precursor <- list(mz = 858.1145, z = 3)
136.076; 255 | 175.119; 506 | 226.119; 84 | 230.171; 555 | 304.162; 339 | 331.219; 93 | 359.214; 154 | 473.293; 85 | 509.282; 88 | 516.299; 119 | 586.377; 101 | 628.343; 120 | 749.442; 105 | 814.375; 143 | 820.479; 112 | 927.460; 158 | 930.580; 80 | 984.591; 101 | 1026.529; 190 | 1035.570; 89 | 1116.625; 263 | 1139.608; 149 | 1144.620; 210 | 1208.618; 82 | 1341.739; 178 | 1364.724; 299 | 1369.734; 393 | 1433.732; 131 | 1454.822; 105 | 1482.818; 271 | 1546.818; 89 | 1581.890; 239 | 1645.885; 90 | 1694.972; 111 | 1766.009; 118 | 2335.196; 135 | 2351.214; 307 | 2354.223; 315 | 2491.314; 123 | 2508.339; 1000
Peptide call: (+229.16)-EANM(+15.99)K(+229.16)C(+57.02)PQIVIAFYEER - secure
Mods: a TMT 6/10/11-plex tag on the N-terminus, oxidation on M4, a TMT 6/10/11-plex tag on K5 and carbamidomethylation on C6 | Chemical formula: C108[13C]8H184N26[15N]2O33S2 | Protein: Chromobox protein homolog 3 (CBX3, Q13185) | Taxon: Homo sapiens | Neutral mass: 2571.322 Da
Ions assigned: 136.076 imm Y; 175.119 y1; 230.171 whole tag; 304.162 y2; 331.219 a1; 359.214 b1; 516.299 a3; 814.375 y6; 927.460 y7; 984.591 b5-CH4SO; 1026.529 y8; 1139.608 y9; 1144.620 b6-CH4SO; 1208.618 b6; 1364.724 y11; 1369.734 b8-CH4SO; 1433.732 b8; 1482.818 b9-CH4SO; 1546.818 b9; 1581.890 b10-CH4SO; 1645.885 b10; 1694.972 b11-CH4SO; 1766.009 b12-CH4SO

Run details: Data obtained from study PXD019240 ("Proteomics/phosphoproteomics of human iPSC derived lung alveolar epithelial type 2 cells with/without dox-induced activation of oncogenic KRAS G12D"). The sample was prepared from Homo sapiens. The sample: strain: iPSC line with NKX2-1 GFP and SFTPC tdTomato reporters; material: iPSC-derived alveolar epithelial type 2 cells; genotype: doxycycline-inducible KRAS G12D in AAVS1; extract: whole proteome; tmt mix: doxycycline vs vehicle. Cleaved with trypsin. MS instrument: Q Exactive HF-X. The peak lists were processed by MaxQuant, which moves fragments of known charge to their 1+ m/z.